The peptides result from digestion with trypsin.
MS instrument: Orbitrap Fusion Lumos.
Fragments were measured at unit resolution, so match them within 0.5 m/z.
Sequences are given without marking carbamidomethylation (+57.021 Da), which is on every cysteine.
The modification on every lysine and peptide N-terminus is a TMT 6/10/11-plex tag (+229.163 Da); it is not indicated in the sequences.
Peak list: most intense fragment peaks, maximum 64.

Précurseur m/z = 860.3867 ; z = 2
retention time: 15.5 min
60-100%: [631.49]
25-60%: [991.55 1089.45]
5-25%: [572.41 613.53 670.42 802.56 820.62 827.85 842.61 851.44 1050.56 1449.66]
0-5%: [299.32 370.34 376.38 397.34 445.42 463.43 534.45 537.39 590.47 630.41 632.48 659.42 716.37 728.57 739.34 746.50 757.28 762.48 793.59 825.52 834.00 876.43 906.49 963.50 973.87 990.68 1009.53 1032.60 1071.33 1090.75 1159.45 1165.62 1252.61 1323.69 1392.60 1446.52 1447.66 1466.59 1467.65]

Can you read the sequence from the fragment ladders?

From precursor m/z 860.3867 and charge 2+, the neutral mass comes to 1718.759 Da.

y series | from C-terminus | start H2O + H+ (19.018):
y1 376.38: +357.36 = K(+229.16)
y2 463.43: +87.05 = S
y3 534.45: +71.02 = A
y4 631.49: +97.04 = P
y5 746.50: +115.01 = D
y7 963.50: +217.00 = a gap consistent with C(+57.02) + G
y8 1050.56: +87.06 = S
y9 1165.62: +115.06 = D
y11 1323.69: +158.07 = a gap consistent with A + S, or G + T
Last y ion to MH+: 396.08 = an open gap

Stepping through the b ions from the N-terminus, beginning from a proton (1.007):
b 670.42: +669.41 = an open gap
b 1089.45: +419.03 = an open gap

From these steps alone: [396.08 Da][158.07 Da]DS[217.00 Da]DPASK.

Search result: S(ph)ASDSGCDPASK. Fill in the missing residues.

(tmt)-S(ph) accounts for the 396.08 gap (calc. 396.161).
AS accounts for the 158.07 gap (calc. 158.069).
GC(cam) accounts for the 217.00 gap (calc. 217.052).
The whole peptide comes to 1718.759 Da, against 1718.759 measured.

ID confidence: 0.99
Annotated peaks: 370.34 [b2-H3PO4], 376.38 [y1], 463.43 [y2], 534.45 [y3], 572.41 [b4-H3PO4], 613.53 [y4-H2O], 631.49 [y4], 632.48 [y4 iso1], 659.42 [b5-H3PO4], 670.42 [b4], 716.37 [b6-H3PO4], 739.34 [b5-H2O], 746.50 [y5], 851.44 [precursor-H2O^2], 876.43 [b7-H3PO4], 963.50 [y7], 991.55 [b8-H3PO4], 1032.60 [y8-H2O], 1050.56 [y8], 1071.33 [b8-H2O], 1089.45 [b8], 1165.62 [y9], 1323.69 [y11]